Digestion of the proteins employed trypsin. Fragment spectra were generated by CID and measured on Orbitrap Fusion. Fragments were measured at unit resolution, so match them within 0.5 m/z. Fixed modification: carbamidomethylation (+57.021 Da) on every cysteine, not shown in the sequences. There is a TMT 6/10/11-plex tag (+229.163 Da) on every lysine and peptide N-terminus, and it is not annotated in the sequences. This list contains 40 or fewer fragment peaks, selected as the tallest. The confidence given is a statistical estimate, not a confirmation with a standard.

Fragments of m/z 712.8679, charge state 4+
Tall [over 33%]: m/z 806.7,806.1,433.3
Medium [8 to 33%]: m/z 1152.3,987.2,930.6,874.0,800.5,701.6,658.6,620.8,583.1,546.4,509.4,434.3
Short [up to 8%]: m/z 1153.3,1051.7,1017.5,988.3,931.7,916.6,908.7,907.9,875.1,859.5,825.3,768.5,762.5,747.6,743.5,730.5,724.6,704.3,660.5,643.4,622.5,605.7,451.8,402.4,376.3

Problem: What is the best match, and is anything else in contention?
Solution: SHYADVDPENQNFLLESNLGK (99%)

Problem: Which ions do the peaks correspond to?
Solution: y1 376.3; y2 433.3; y3 546.4; y4 660.5; y5 747.6; y14^2 916.6; b5^2 402.4; b6^2 451.8; b7 1017.5; b7^2 509.4; b9^2 622.5; b11^2 743.5; b12^2 800.5; b13^2 874.0; b14^2 930.6; b15^2 987.2; b16^2 1051.7; b18^2 1152.3; y4-NH3 643.4; y5-NH3 730.5; y2 M+1 434.3

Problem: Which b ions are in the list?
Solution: b5, b6, b7, b9, b11, b12, b13, b14, b15, b16 and b18.

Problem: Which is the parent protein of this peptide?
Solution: Sodium-coupled neutral amino acid symporter 2 (SLC38A2, Q96QD8), residues 39 to 59.